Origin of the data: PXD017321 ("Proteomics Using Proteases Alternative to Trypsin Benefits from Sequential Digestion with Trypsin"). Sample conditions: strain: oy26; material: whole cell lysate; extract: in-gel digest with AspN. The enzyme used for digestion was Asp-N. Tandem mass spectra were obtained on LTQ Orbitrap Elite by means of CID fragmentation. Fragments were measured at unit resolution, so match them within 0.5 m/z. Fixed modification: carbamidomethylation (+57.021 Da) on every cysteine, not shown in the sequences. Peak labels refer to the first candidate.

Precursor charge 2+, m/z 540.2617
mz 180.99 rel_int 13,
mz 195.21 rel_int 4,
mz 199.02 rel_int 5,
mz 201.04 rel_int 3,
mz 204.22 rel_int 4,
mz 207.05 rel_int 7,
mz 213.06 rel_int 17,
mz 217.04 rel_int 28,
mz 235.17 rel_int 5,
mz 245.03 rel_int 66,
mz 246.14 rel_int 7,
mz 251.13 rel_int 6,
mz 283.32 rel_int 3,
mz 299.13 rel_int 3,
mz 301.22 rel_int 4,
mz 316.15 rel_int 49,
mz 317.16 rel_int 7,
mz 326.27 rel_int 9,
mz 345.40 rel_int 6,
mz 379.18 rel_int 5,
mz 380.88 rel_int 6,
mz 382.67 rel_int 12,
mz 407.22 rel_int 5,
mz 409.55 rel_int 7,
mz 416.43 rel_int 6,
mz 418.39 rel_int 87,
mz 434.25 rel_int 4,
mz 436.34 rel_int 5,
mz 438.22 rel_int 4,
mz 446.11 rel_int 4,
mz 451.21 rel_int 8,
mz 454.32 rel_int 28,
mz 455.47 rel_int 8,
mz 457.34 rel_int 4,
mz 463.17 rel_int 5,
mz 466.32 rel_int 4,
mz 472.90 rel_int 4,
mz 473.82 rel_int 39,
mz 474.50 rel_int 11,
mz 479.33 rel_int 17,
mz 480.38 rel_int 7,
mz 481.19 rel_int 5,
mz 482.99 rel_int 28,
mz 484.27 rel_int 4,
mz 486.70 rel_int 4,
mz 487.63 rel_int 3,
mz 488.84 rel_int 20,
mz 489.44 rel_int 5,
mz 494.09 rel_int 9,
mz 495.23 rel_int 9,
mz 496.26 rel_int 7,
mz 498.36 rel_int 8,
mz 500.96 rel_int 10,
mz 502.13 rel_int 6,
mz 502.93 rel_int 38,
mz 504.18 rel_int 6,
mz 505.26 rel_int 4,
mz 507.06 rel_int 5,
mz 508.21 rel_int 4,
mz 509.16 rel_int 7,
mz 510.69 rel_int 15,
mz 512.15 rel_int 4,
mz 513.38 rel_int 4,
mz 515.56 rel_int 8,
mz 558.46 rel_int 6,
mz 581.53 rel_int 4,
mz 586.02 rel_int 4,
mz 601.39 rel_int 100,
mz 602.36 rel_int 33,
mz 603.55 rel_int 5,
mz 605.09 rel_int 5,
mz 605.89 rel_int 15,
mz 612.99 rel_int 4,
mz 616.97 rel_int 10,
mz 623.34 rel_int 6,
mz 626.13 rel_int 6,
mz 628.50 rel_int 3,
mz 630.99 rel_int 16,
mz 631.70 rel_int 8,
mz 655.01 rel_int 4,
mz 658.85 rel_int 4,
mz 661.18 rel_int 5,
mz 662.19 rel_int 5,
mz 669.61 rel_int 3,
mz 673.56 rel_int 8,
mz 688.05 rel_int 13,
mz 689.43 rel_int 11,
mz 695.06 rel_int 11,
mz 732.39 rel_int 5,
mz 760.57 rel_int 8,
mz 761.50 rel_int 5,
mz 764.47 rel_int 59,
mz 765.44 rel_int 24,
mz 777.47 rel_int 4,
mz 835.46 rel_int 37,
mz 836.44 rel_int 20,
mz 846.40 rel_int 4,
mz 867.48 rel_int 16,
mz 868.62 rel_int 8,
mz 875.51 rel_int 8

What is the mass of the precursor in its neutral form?
Using (m/z − 1.00728) × 2, the mass is 1078.509 Da.

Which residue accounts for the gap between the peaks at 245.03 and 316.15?
With a residue mass of 71.04, alanine (A) matches the gap of 71.12.

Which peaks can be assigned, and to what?
213.06 y2 +HG
326.27 y3 +I
454.32 y4 +K
601.39 y5 +F
764.47 y6 +Y
382.67 y6++
835.46 y7 +A
418.39 y7++
482.99 y8++ +E
245.03 b2 +DE
316.15 b3 +A
479.33 b4 +Y
867.48 b7 +FKI
502.93 b8++ +H
217.04 a2
455.47 y4 13C
480.38 b4 13C
602.36 y5 13C
765.44 y6 13C
836.44 y7 13C
868.62 b7 13C

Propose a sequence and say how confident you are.
DEAYFKIHG
P(correct): 99%

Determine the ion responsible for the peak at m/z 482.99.
Peak m/z 482.99 -> y8++: the last 8 residues (EAYFKIHG), charge 2+.